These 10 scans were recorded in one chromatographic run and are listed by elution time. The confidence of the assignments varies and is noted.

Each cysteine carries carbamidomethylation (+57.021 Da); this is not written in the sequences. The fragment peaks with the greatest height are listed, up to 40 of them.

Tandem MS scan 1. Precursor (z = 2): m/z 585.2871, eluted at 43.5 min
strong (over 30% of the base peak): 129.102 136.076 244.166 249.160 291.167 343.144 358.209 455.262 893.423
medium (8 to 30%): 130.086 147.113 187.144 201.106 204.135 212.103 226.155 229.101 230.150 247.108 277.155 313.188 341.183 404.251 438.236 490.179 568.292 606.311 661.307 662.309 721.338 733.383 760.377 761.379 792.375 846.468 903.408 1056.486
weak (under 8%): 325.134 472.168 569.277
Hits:
#1 IYTADSDISGK - 0.99
Annotation: 129.10 = y1-H2O, 130.09 = y1-NH3, 136.08 = immonium Y, 147.11 = y1, 204.14 = y2, 249.16 = a2, 277.16 = b2, 291.17 = y3, 404.25 = y4, 606.31 = y6, 721.34 = y7, 792.38 = y8, 893.42 = y9, 1056.49 = y10

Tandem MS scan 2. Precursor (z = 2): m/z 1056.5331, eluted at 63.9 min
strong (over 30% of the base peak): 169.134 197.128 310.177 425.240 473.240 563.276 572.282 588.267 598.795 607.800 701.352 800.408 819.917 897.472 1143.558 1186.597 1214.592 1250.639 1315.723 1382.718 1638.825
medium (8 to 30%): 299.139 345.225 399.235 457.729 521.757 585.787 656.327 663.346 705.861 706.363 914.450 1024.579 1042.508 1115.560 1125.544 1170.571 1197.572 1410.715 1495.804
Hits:
#1 RLETYHNQTAPVLDYYK via the M+1 peak - 0.99
Annotation: 169.13 = int PV-CO, 197.13 = int PV, 310.18 = y2, 399.24 = b3, 425.24 = int PVLD, 473.24 = y3, 521.76 = b8^2, 563.28 = b9-H2O^2, 572.28 = b9^2, 588.27 = y4, 598.80 = b10-H2O^2, 607.80 = b10^2, 656.33 = b11^2, 663.35 = b5, 701.35 = y5, 705.86 = b12^2, 706.36 = b12^2+i, 800.41 = b6, 819.92 = b14^2, 897.47 = y7, 914.45 = b7, 1042.51 = b8, 1115.56 = a9, 1125.54 = b9-H2O, 1143.56 = b9, 1186.60 = a10, 1197.57 = b10-NH3, 1214.59 = b10, 1382.72 = a12, 1410.72 = b12, 1638.83 = b14

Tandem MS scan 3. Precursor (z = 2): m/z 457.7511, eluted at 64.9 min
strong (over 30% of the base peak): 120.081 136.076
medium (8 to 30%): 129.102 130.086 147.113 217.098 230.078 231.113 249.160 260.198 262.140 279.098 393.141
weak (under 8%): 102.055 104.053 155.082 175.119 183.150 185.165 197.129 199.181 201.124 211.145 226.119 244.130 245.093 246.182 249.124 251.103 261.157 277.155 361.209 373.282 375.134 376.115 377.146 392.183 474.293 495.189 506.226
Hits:
#1 PGVEAISNK - 0.35
Annotation: 102.06 = immonium E, 129.10 = y1-H2O, 130.09 = y1-NH3, 147.11 = y1, 155.08 = b2, 244.13 = y2-NH3, 261.16 = y2

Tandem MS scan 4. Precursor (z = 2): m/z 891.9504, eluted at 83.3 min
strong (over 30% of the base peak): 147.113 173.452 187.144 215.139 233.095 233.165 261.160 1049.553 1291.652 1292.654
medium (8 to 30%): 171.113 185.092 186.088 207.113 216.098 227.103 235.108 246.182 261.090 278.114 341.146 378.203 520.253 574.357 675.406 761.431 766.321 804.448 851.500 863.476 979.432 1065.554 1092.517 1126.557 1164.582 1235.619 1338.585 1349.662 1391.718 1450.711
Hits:
#1 TLYNPENFETGTGIVK - 0.99
Annotation: 147.11 = y1, 187.14 = a2, 215.14 = b2, 216.10 = int GTG, 246.18 = y2, 341.15 = int NPE, 378.20 = b3, 574.36 = y6, 675.41 = y7, 804.45 = y8, 1065.55 = y10, 1291.65 = y12, 1292.65 = y12+i

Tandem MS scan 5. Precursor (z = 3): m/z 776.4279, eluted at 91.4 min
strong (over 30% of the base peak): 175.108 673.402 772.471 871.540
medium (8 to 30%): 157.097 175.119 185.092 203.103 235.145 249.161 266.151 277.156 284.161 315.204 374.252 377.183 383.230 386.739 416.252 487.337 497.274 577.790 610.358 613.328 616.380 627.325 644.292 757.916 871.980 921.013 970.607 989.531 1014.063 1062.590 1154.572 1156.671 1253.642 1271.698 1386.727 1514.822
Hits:
#1 TTPSVVNIKDN(deam)GEVVVGEIAKR via the M+1 peak - 0.90
Annotation: 157.10 = int VG, 175.11 = a2, 175.12 = y1, 185.09 = b2-H2O, 203.10 = b2, 266.15 = int PSV-H2O, 284.16 = int PSV, 374.25 = y3, 383.23 = int PSVV, 386.74 = y7^2, 487.34 = y4, 497.27 = int PSVVN, 610.36 = int PSVVNI, 616.38 = y5, 673.40 = y6, 757.92 = y14^2, 772.47 = y7, 871.54 = y8, 921.01 = y17^2, 970.61 = y9, 1014.06 = y19^2, 1062.59 = y20^2, 1156.67 = y11, 1271.70 = y12, 1386.73 = y13, 1514.82 = y14

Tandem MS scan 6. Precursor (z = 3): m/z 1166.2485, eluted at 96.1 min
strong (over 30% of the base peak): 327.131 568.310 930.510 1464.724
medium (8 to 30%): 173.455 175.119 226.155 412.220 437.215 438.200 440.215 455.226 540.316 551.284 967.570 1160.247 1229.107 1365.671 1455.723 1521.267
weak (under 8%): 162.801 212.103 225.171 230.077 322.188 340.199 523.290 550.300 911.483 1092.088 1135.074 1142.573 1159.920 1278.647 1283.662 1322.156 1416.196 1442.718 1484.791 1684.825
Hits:
#1 KPNDIPTSSVGMYMDTSGINYTRPINNIGALR via the M+1 peak - 0.90
Annotation: 175.12 = y1, 212.10 = int PN, 226.16 = b2, 230.08 = int ND, 322.19 = b3-H2O, 327.13 = int PND, 340.20 = b3, 437.22 = b4-H2O, 438.20 = b4-NH3, 440.22 = int PNDI, 455.23 = b4, 540.32 = a5, 550.30 = b5-H2O, 551.28 = b5-NH3, 568.31 = b5, 930.51 = y17^2, 967.57 = y9, 1135.07 = y20^2, 1159.92 = precursor-H2O^3, 1160.25 = precursor-NH3^3, 1229.11 = y22^2, 1278.65 = y23^2, 1322.16 = y24^2, 1365.67 = y25^2, 1416.20 = y26^2, 1455.72 = y27-H2O^2, 1464.72 = y27^2, 1484.79 = y13-NH3, 1521.27 = y28^2

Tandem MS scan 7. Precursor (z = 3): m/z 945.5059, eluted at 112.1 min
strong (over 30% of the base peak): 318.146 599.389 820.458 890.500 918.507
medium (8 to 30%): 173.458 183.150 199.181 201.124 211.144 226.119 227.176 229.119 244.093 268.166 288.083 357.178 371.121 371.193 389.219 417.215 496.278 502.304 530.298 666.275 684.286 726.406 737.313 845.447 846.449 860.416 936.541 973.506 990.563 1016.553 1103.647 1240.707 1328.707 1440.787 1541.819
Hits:
#1 GPYVLISSQAYLNVEDIEKDPIITR via the M+1 peak - 0.90
Annotation: 318.15 = b3, 389.22 = a4, 417.22 = b4, 502.30 = a5, 530.30 = b5, 599.39 = y5, 1016.55 = b10, 1328.71 = y11, 1541.82 = y13

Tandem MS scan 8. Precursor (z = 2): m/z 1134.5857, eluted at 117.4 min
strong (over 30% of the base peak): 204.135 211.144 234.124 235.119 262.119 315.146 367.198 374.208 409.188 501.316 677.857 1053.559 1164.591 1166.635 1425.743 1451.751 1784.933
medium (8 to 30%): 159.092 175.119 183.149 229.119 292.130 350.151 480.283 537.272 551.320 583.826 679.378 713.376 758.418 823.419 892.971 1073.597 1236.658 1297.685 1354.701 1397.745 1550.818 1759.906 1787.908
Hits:
#1 EVLRPEISELMGAYGAALYGK via the M+1 peak - 0.98
Annotation: 204.14 = y2, 229.12 = b2, 292.13 = int GAY, 367.20 = y3, 480.28 = y4, 551.32 = y5, 583.83 = b10^2, 677.86 = b12^2, 679.38 = y7, 713.38 = b13^2, 823.42 = b15^2, 1053.56 = b9, 1166.64 = b10, 1297.69 = b11, 1354.70 = b12, 1397.75 = a13, 1425.74 = b13, 1759.91 = a17, 1787.91 = b17

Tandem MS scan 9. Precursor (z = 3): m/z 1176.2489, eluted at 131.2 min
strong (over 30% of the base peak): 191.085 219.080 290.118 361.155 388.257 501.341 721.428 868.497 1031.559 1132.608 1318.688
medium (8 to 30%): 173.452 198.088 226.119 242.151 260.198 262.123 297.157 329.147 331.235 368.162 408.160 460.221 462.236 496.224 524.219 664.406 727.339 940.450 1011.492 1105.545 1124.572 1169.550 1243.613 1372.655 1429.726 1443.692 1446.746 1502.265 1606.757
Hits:
#1 M(ox)AAAYGFDIGRPAETAQEAIQWTYFGYLGAIK via the M+1 peak - 0.95
Annotation: 191.09 = a2, 219.08 = b2, 226.12 = b3-CH4SO, 242.15 = int IQ, 260.20 = y2, 262.12 = a3, 290.12 = b3, 297.16 = b4-CH4SO, 329.15 = int AQE, 331.24 = y3, 361.16 = b4, 368.16 = int YGF, 388.26 = y4, 460.22 = b5-CH4SO, 496.22 = a5, 501.34 = y5, 524.22 = b5, 664.41 = y6, 721.43 = y7, 868.50 = y8, 1031.56 = y9, 1105.55 = b11-CH4SO, 1132.61 = y10, 1169.55 = b11, 1318.69 = y11, 1429.73 = y12-NH3, 1446.75 = y12

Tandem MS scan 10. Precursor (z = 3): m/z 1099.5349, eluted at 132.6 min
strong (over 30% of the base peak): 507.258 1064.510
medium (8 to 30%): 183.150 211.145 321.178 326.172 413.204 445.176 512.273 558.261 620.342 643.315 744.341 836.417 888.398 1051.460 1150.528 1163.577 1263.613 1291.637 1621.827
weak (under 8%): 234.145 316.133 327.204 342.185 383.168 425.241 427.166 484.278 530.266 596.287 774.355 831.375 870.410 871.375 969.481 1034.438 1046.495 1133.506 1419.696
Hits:
#1 SPIDVMMNYVLPIMGGGTGAGAVPMSEIWSSK via the M+1 peak - 0.99
Annotation: 183.15 = int PI-CO, 211.15 = int PI, 234.15 = y2, 316.13 = int PMS, 321.18 = y3, 326.17 = int PID, 342.19 = int PIM, 413.20 = b4, 425.24 = int PIDV, 445.18 = int PMSE, 484.28 = a5, 507.26 = y4, 512.27 = b5, 558.26 = int PMSEI, 620.34 = y5, 643.32 = b6, 744.34 = int PMSEIW, 774.36 = b7, 836.42 = y7, 871.38 = b8-NH3, 888.40 = b8, 1034.44 = b9-NH3, 1046.50 = y9-H2O, 1051.46 = b9, 1064.51 = y9, 1133.51 = b10-NH3, 1150.53 = b10, 1163.58 = y10, 1263.61 = b11, 1291.64 = y12, 1419.70 = y14

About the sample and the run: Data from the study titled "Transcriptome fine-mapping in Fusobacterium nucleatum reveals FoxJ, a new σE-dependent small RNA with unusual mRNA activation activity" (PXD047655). The specimen is from Fusobacterium nucleatum subsp. nucleatum ATCC 23726. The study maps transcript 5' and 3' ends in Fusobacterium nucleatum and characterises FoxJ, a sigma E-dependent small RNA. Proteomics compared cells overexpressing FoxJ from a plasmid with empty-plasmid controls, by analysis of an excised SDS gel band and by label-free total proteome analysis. Sample details: strain: ATCC 23726; material: cells; genome: NZ_CP028109.1. The peptides result from digestion with trypsin. Instrument = Orbitrap Fusion; fragmentation = HCD.